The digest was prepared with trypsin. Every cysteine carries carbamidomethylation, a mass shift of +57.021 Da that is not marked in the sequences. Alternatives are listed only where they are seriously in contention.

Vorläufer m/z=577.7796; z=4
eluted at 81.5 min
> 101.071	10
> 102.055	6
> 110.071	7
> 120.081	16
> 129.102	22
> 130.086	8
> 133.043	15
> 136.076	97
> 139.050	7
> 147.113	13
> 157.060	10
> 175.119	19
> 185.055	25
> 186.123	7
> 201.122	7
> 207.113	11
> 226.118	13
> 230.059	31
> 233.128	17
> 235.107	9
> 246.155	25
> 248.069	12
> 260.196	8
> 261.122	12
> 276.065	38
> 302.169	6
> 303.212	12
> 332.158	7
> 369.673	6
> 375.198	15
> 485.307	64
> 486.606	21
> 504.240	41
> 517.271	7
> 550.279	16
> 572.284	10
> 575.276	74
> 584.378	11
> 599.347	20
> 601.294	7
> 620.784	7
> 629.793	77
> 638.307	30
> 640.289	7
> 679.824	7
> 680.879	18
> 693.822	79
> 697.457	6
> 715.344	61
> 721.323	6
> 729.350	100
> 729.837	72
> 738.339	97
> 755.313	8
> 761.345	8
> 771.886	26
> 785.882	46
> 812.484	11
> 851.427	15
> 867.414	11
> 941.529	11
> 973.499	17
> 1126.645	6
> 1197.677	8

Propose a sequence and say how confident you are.
  LSREDRWAEDQALYAEEAR [high]

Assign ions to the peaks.
immonium Q 101.071
immonium E 102.055
immonium Y 136.076
y1 175.119
b2 201.122
int(YA-CO) 207.113
int(YA) 235.107
y2 246.155
y6++ 369.673
y3 375.198
y4 504.240
b9++ 572.284
y5 575.276
b5 601.294
b10-H2O++ 620.784
b10++ 629.793
b11++ 693.822
y6 738.339
b13++ 785.882
y7 851.427
b14++ 867.414

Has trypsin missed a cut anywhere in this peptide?
Yes, 2: after R3 and R6.

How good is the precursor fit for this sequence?
A theoretical m/z of 577.7793 puts the error at +0.6 ppm.